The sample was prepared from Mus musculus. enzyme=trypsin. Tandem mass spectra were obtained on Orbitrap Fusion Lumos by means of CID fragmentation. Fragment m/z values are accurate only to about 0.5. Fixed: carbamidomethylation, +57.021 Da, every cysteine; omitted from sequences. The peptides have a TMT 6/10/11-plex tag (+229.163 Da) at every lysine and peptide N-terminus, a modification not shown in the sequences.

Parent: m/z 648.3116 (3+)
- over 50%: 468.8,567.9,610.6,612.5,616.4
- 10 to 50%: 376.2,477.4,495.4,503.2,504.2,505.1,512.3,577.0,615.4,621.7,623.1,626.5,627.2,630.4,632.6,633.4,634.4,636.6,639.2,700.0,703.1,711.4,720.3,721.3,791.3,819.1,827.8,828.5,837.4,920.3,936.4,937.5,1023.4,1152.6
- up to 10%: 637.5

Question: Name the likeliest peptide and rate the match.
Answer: YSLEDVSEASEQSNR (prob. 0.99)

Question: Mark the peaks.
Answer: y3 at 376.2, b6++ at 468.8, y9-H2O++ at 495.4, y4 at 504.2, y4 13C at 505.1, b7++ at 512.3, b8-H2O++ at 567.9, b8++ at 577.0, b9++ at 612.5, y5 at 633.4, y5 13C at 634.4, b11-H2O++ at 711.4, y6 at 720.3, y6 13C at 721.3, y7 at 791.3, b13-H2O++ at 819.1, b13++ at 827.8, b5 at 837.4, y8 at 920.3, b6 at 936.4, b6 13C at 937.5, b7 at 1023.4, b8 at 1152.6

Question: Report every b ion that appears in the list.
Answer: b5, b6, b7, b8, b9 and b13.

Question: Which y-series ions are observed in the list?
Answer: y3, y4, y5, y6, y7 and y8.